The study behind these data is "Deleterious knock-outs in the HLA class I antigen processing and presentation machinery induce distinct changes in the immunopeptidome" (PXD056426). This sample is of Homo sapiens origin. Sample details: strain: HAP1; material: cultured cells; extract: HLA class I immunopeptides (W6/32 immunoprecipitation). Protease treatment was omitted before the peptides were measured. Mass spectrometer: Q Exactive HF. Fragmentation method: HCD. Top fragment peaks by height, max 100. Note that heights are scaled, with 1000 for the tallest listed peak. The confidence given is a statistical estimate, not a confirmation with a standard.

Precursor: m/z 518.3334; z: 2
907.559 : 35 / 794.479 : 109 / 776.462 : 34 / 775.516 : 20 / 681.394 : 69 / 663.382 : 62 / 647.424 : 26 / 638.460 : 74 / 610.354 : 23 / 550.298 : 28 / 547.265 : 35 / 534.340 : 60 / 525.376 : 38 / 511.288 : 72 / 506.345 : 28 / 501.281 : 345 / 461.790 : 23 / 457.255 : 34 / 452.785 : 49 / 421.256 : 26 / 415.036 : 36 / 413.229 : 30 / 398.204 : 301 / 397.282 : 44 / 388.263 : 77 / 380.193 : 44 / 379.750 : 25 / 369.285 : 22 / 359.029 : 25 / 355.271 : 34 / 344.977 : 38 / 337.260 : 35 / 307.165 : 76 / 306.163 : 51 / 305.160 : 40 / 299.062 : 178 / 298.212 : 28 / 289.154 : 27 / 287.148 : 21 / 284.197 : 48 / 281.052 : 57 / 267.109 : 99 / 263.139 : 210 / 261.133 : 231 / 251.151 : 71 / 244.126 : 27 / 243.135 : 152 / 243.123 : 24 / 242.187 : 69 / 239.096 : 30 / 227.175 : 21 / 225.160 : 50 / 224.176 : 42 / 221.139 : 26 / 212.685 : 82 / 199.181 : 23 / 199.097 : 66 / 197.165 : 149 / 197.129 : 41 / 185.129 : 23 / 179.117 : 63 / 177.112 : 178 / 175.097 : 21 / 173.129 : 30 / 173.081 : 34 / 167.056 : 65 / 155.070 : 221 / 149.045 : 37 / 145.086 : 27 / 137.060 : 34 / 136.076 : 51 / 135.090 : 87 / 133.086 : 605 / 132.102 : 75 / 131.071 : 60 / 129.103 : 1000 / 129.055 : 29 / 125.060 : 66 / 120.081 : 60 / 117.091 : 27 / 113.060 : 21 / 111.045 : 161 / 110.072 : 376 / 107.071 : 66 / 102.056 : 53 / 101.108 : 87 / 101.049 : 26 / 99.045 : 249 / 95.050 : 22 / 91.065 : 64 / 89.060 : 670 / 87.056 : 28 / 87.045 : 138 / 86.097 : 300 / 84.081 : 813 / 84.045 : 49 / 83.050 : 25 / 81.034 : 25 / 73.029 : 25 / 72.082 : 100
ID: KLLAVIHEL
Probability: 99%
Molecular formula: C49H86N12O12; Calculated monoisotopic mass: 1034.6488 Da; Precursor error: +3.3 ppm; Protein: DNA repair and recombination protein RAD54B (RAD54B, Q9Y620); Neutral mass: 1034.652 Da
Matched peaks: 132.102 y1+; 398.204 y3+; 511.288 y4+; 610.354 y5+; 681.394 y6+; 794.479 y7+; 907.559 y8+; 242.187 b2+; 355.271 b3+; 525.376 b5+; 638.460 b6+; 775.516 b7+; 388.263 b7++; 452.785 b8++; 243.135 y2-H2O+; 380.193 y3-H2O+; 663.382 y6-H2O+; 776.462 y7-H2O+; 224.176 b2-H2O+; 225.160 b2-NH3+; 337.260 b3-H2O+; 379.750 b7-NH3++; 101.108 a1+; 284.197 int(LAV); 298.212 int(LLA); 397.282 int(LLAV); 421.256 int(AVIH); 72.082 immonium V; 84.045 immonium E-H2O; 84.081 immonium K-NH3; 86.097 immonium L/I; 102.056 immonium E; 110.072 immonium H